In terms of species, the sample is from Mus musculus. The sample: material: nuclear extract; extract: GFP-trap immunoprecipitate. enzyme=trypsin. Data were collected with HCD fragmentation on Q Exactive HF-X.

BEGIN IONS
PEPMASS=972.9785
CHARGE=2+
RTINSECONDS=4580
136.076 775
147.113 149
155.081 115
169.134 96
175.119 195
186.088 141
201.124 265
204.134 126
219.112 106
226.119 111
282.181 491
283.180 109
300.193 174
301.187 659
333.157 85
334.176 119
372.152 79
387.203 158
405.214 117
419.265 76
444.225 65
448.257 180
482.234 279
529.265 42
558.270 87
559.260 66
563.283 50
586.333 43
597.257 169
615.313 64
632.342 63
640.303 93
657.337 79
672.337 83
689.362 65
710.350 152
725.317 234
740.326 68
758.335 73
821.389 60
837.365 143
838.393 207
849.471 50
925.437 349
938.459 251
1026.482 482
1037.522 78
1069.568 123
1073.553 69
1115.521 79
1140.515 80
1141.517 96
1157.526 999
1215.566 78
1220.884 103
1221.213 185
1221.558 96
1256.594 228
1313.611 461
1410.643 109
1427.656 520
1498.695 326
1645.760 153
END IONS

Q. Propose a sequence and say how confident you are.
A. LSVFANGVMTSIQDRYGS
Confidence: confident, 99%

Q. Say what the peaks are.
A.
m/z 482.234: y4
m/z 597.257: y5
m/z 725.317: y6
m/z 925.437: y8
m/z 1026.482: y9
m/z 1157.526: y10
m/z 1256.594: y11
m/z 1313.611: y12
m/z 1427.656: y13
m/z 1498.695: y14
m/z 1645.760: y15
m/z 201.124: b2
m/z 300.193: b3
m/z 632.342: b6
m/z 689.362: b7
m/z 1410.643: y13-NH3
m/z 282.181: b3-H2O
m/z 615.313: b6-NH3
m/z 672.337: b7-NH3
m/z 186.088: internal-AN
m/z 219.112: internal-FA
m/z 333.157: internal-FAN
m/z 334.176: internal-SVF
m/z 405.214: internal-SVFA
m/z 136.076: imm(Y)

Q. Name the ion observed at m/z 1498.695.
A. The ion at m/z 1498.695 is y14, corresponding to the last 14 residues (ANGVMTSIQDRYGS), charge 1+.

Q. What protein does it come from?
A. ADP-ribosylation factor GTPase-activating protein 3 (Arfgap3, Q9D8S3), residues 506 to 523.

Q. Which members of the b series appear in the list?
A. b2, b3, b6 and b7.

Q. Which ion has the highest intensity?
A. mz=1157.526; ion=y10; description=the last 10 residues (MTSIQDRYGS), charge 1+